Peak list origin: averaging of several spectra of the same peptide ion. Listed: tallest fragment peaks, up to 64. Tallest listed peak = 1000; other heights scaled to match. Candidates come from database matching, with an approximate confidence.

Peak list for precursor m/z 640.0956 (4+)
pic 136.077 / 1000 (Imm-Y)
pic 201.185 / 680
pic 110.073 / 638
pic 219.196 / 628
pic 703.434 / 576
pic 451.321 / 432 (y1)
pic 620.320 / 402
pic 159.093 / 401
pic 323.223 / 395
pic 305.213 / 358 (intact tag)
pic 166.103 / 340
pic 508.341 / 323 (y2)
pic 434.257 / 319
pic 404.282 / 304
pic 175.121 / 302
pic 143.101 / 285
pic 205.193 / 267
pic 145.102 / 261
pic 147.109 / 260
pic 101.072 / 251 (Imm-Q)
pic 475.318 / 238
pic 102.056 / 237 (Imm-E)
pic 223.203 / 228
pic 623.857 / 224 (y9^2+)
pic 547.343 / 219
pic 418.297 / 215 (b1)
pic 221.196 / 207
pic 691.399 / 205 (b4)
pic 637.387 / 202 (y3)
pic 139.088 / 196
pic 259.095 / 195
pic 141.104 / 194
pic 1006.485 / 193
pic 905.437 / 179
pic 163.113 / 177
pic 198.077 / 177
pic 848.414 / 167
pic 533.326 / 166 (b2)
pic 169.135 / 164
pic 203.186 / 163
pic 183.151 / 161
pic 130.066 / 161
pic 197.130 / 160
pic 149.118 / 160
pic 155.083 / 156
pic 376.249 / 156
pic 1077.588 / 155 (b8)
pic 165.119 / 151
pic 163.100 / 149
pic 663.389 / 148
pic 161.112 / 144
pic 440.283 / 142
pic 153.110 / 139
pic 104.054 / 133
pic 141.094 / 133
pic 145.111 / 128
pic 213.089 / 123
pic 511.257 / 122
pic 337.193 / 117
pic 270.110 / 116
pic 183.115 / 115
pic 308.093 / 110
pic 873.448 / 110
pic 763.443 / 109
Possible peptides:
  [+304.2054]-LN[+0.9840]SAAISDYAPN[+0.9840]GLQVEGK[+304.2054]	strong, 90%
Calculated monoisotopic mass: 2556.3533 Da; Share of listed intensity explained: 24%; Protein's organism: Escherichia coli; Order taken from the database: S3-A4, A5-D8, Y9-A10, P11-V16

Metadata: Organism(s): Escherichia coli. Acquired with HCD fragmentation.